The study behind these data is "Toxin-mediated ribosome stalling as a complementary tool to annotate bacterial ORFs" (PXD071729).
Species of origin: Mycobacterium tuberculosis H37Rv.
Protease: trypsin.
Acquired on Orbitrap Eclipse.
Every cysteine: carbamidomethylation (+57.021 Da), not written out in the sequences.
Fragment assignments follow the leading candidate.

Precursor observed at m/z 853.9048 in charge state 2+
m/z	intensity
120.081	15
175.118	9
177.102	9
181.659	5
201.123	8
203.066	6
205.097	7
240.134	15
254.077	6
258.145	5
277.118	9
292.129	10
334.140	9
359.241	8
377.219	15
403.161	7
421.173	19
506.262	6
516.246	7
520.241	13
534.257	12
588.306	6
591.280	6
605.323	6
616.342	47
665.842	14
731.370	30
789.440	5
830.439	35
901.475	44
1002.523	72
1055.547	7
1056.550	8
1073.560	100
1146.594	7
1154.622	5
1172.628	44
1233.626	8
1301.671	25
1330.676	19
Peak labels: {"203.07": "b2", "665.84": "y12++", "789.44": "y7", "1146.59": "y10", "1233.63": "y11", "1330.68": "y12"}
Proposed peptides:
1. DSSSPSDELEEITGIK (good)
Formula: C70H115N17O32
Theoretical neutral mass: 1705.7894 Da
Precursor error: +3.3 ppm
Cleavages seen: 5 of 15
Protein match: Oxidative stress regulator AosR (aosR, P9WM25)
Residues: 64-79
Neutral mass: 1705.795 Da
Residues whose order the peaks leave open: D1-S2, D7-L9, E10-K16
Probably co-isolated: LSGFEVATAVDGAEALR, 2+, precursor 853.44. Ions: y1 175.12, b2 201.12, b3 258.15, y3 359.24, b5 534.26, y6 616.34, y7 731.37, y8 830.44, y9 901.48, y10 1002.52, y11 1073.56, y12 1172.63, y13 1301.67